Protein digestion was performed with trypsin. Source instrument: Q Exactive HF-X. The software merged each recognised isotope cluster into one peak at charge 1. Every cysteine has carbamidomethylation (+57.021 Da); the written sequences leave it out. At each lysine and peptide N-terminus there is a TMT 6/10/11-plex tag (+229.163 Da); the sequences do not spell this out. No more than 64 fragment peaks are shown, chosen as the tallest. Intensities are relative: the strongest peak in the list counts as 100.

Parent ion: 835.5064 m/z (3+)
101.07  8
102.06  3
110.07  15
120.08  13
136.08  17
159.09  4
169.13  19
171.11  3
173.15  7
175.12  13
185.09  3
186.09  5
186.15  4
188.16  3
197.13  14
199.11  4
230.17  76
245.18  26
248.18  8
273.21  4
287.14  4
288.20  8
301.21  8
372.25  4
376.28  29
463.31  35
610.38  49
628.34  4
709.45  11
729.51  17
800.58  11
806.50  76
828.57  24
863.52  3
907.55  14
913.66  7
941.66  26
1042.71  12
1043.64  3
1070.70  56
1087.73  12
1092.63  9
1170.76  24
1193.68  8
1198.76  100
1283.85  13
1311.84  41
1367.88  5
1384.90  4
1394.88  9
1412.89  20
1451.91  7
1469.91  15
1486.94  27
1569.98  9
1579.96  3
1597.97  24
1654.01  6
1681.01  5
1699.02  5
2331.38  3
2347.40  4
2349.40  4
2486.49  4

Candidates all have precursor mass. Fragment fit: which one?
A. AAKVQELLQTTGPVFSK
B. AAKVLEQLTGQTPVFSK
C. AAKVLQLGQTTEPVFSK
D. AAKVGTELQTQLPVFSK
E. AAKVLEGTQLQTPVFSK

Answer: B, AAKVLEQLTGQTPVFSK. Number of matched b and y ions: 14 for A, 20 for B, 13 for C, 10 for D and 15 for E.

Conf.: 0.99
Ions assigned: 1198.76: b(7) | 230.17: intact tag | 806.50: y(5) | 1070.70: b(6) | 610.38: y(3) | 1311.84: b(8) | 463.31: y(2) | 376.28: y(1) | 941.66: b(5) | 1597.97: b(11) | 1170.76: a(7) | 828.57: b(4) | 1412.89: b(9) | 169.13: internal PV-CO | 729.51: b(3) | 1469.91: b(10) | 907.55: y(6) | 197.13: internal PV | 120.08: imm F | 1283.85: a(8) | 1042.71: a(6) | 800.58: a(4) | 709.45: y(4) | 1569.98: a(11) | 1092.63: y(8) | 1394.88: b(9)-H2O | 101.07: imm Q | 301.21: b(1) | 1193.68: y(9) | 913.66: a(5) | 1451.91: b(10)-H2O | 1681.01: b(12)-H2O | 1699.02: b(12) | 186.09: internal GQ | 372.25: b(2) | 287.14: internal TGQ | 273.21: a(1) | 199.11: internal TP | 1384.90: a(9) | 102.06: imm E | 1579.96: b(11)-H2O | 171.11: internal TP-CO